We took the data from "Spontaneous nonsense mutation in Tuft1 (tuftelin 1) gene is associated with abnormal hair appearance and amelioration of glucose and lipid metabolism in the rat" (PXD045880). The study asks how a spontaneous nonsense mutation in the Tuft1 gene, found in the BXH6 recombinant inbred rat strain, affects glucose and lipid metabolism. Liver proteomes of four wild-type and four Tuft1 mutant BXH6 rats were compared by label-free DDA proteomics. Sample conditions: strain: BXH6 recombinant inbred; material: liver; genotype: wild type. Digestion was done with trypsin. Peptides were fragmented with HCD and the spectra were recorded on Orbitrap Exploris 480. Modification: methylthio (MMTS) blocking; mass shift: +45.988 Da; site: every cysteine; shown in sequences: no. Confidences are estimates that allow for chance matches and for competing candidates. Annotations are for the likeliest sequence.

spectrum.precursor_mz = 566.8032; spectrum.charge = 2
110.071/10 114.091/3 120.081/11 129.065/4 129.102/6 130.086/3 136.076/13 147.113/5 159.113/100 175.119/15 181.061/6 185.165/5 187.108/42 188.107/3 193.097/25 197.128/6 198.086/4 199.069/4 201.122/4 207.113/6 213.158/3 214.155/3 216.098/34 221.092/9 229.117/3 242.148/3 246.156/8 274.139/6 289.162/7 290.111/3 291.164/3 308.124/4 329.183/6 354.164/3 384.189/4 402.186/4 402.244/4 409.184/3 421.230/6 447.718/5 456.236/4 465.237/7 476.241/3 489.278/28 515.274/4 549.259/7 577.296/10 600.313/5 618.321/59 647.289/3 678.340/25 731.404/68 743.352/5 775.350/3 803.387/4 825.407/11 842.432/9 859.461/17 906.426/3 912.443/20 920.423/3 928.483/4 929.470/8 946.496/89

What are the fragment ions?
175.119 -> y1 +R, 289.162 -> y2 +N, 402.244 -> y3 +L, 489.278 -> y4 +S, 618.321 -> y5 +E, 731.404 -> y6 +L, 859.461 -> y7 +Q, 946.496 -> y8 +S, 187.108 -> b2 +SV, 274.139 -> b3 +S, 600.313 -> y5-H2O, 842.432 -> y7-NH3, 421.230 -> y7-H2O++, 928.483 -> y8-H2O, 929.470 -> y8-NH3, 465.237 -> y8-NH3++, 384.189 -> b4-H2O, 159.113 -> a2, 198.086 -> SQ-H2O internal, 201.122 -> SL internal, 214.155 -> QL-CO internal, 216.098 -> SQ internal, 242.148 -> QL internal, 329.183 -> SQL internal

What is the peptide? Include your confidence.
1. SVSQLESLNR (99%)

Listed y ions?
y1, y2, y3, y4, y5, y6, y7 and y8.

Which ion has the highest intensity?
The signal at m/z 159.113 is annotated a2: the first 2 residues (SV), charge 1+, minus CO.